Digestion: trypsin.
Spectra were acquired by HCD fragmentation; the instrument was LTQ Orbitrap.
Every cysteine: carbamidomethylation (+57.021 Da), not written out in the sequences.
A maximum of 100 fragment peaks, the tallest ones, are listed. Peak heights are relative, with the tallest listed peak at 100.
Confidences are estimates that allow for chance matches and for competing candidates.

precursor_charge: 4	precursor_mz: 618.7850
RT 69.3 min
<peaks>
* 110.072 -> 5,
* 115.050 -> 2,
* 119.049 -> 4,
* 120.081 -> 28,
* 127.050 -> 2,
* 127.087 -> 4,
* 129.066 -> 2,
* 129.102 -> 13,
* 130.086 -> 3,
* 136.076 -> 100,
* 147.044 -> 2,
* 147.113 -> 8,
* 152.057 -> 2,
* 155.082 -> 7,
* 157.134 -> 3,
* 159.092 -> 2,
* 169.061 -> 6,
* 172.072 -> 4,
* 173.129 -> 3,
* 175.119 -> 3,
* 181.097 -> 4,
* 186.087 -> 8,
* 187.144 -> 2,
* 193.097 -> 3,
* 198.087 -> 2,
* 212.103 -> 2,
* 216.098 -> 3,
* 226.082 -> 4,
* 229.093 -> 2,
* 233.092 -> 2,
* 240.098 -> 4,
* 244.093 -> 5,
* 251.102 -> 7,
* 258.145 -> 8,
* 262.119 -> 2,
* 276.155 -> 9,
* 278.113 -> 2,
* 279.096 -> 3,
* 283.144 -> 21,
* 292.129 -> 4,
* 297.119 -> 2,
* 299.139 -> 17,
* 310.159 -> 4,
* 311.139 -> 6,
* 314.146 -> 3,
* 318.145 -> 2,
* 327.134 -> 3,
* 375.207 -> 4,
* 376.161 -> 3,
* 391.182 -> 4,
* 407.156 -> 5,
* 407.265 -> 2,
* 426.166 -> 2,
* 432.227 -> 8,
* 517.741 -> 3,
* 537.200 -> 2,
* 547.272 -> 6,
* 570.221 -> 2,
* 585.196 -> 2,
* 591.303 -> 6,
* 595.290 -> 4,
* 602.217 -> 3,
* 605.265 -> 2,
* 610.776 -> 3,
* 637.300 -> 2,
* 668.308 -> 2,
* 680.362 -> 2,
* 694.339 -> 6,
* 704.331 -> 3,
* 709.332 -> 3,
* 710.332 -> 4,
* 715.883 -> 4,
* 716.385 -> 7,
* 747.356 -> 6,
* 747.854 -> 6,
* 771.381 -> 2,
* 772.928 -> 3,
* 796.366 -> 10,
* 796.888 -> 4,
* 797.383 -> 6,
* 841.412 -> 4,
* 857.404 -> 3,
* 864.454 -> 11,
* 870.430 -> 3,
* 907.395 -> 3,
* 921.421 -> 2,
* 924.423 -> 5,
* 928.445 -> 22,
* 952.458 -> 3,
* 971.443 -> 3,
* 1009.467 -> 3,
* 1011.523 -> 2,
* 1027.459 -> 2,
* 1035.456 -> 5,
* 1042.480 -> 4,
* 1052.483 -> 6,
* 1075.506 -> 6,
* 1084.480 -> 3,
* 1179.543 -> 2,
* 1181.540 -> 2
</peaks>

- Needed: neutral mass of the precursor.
  Mass (neutral) 2471.111 Da, computed as (m/z − 1.00728) × 4.

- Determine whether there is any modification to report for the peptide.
  No, there is none to report.

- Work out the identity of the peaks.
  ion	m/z
Imm-Y	136.08
Imm-F	120.08
int(YF-28)	283.14
a2	299.14
y1-18	129.10
y2	276.16
int(AN)	186.09
y2-18	258.15
y1	147.11
int(DY-28)	251.10
y13^2+ iso1	747.85
int(YF)	311.14
y6	694.34
y5	547.27
y13^2+	747.36
int(QD)	244.09
Imm-H	110.07
int(YQD)	407.16
y14^2+	796.89
y3	391.18
int(YQ)	292.13
y9	1042.48
y12-17^2+	710.33
y8	971.44
y7	857.40
y17^2+	1009.47
y1-17	130.09
y15^2+	870.43
int(DY)	279.10
b2	327.13
int(QD-28)	216.10
y10	1179.54
int(DYF)	426.17
int(NY)	278.11
b4	570.22

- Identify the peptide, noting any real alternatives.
    YYQDYFVGKEHANYFGVDEK (prob. 0.99)

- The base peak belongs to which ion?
  The ion Imm-Y gives the peak at m/z 136.076; it corresponds to the immonium ion of tyrosine.

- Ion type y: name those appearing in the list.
  y1, y2, y3, y5, y6, y7, y8, y9, y10, y13, y14, y15 and y17.

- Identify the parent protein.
  Signal-induced proliferation-associated 1-like protein 3 (Sipa1l3, G3X9J0), residues 497 to 516.

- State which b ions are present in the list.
  b2 and b4.